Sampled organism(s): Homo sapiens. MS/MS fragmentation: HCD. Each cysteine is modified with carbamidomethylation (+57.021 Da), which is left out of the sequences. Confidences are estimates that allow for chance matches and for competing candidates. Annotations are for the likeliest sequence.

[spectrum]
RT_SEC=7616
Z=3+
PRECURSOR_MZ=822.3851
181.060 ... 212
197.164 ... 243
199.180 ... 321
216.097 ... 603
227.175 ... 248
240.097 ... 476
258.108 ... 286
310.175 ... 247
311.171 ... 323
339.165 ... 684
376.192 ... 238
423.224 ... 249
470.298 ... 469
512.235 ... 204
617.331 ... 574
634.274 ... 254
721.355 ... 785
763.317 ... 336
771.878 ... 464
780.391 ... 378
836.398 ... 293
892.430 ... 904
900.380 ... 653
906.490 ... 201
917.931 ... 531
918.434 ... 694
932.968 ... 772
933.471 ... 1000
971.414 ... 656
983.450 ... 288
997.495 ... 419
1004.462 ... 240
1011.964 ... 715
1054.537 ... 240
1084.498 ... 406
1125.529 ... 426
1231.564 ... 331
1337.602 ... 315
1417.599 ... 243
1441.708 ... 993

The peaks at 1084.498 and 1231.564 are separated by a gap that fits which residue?
That is a gap of 147.066, so it matches phenylalanine (F) (residue mass 147.068).

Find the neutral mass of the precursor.
The calculation (m/z − 1.00728) × 3 returns 2464.133 Da.

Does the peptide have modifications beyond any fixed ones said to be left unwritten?
No, none.

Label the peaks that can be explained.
{"1441.708": "y(13)", "721.355": "y(13) 2+", "1011.964": "y(18) 2+", "918.434": "y(16) 2+ 13C", "971.414": "y(9)", "900.380": "y(8)", "216.097": "b(2)", "917.931": "y(16) 2+", "771.878": "y(14) 2+", "1125.529": "y(21) 2+", "1084.498": "y(10)", "763.317": "y(7)", "1231.564": "y(11)", "836.398": "y(15) 2+", "983.450": "y(17) 2+", "634.274": "y(6)", "376.192": "y(4)"}

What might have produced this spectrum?
SQGGLGMYETPLFLAHEEESGGR [99%]

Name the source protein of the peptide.
Nucleoprotein TPR (TPR, P12270), residues 2187 to 2209.

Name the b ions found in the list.
b2.

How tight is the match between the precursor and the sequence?
The m/z should be 822.3849 in theory, so the error is +0.2 ppm.